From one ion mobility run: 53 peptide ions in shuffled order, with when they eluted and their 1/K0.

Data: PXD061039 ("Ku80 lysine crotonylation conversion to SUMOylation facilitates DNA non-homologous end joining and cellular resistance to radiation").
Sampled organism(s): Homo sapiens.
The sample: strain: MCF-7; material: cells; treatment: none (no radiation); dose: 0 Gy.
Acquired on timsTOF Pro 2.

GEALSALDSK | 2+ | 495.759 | 23.9 min | 0.842
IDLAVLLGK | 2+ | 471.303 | 53.9 min | 0.834
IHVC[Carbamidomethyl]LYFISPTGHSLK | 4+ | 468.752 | 41.7 min | 0.814
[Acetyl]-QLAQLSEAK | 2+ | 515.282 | 19.3 min | 0.852
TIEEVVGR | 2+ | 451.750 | 22.4 min | 0.797
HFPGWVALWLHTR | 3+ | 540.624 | 52.2 min | 0.867
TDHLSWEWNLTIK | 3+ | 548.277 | 48.1 min | 0.806
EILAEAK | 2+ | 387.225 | 18.2 min | 0.775
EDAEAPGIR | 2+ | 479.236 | 16.4 min | 0.814
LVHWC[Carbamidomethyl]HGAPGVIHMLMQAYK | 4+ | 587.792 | 44.5 min | 0.890
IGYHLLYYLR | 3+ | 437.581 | 43.3 min | 0.790
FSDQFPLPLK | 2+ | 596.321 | 48.6 min | 0.902
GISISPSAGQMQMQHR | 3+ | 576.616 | 23.4 min | 0.860
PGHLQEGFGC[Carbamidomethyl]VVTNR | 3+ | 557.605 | 27.1 min | 0.854
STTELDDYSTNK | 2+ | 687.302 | 19.1 min | 0.945
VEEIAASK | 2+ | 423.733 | 13.0 min | 0.780
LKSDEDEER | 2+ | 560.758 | 9.5 min | 0.890
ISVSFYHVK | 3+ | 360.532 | 30.3 min | 0.727
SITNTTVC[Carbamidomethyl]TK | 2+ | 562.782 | 15.3 min | 0.879
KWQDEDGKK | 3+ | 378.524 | 9.5 min | 0.706
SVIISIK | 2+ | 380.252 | 34.8 min | 0.758
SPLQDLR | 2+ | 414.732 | 19.2 min | 0.816
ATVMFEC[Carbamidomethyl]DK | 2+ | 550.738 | 26.0 min | 0.877
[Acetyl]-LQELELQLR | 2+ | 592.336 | 47.4 min | 0.929
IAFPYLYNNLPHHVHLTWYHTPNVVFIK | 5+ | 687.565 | 51.4 min | 1.010
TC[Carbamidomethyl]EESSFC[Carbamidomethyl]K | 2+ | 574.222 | 13.5 min | 0.879
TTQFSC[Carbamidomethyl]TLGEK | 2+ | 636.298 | 23.9 min | 0.931
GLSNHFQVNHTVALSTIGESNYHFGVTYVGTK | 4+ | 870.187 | 40.8 min | 1.060
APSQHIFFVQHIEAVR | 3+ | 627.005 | 34.6 min | 0.897
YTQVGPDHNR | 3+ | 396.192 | 10.7 min | 0.721
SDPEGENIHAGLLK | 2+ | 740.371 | 25.3 min | 1.020
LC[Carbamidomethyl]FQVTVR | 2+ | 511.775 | 36.6 min | 0.850
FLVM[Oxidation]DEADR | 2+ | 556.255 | 26.2 min | 0.917
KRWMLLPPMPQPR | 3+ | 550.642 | 54.2 min | 0.823
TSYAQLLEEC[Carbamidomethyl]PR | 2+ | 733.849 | 37.2 min | 1.014
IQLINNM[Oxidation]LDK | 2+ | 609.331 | 32.6 min | 0.954
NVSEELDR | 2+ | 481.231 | 16.7 min | 0.822
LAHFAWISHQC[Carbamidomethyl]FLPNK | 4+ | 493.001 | 39.6 min | 0.829
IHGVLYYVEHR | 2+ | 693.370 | 31.1 min | 1.024
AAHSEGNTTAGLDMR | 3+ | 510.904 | 16.5 min | 0.793
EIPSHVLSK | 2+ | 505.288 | 18.7 min | 0.855
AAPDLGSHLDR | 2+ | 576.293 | 22.7 min | 0.943
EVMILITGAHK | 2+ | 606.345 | 34.9 min | 0.965
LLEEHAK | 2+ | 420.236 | 10.9 min | 0.817
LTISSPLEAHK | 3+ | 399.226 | 29.3 min | 0.753
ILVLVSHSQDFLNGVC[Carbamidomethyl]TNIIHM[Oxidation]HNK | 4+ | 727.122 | 46.1 min | 0.943
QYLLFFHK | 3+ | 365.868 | 41.9 min | 0.719
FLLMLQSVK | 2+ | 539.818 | 50.4 min | 0.885
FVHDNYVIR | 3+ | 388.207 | 23.0 min | 0.749
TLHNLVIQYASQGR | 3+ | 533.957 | 33.2 min | 0.818
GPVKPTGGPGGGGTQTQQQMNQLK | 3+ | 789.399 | 18.6 min | 0.916
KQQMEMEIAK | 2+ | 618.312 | 15.6 min | 0.927
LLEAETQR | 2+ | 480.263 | 17.1 min | 0.836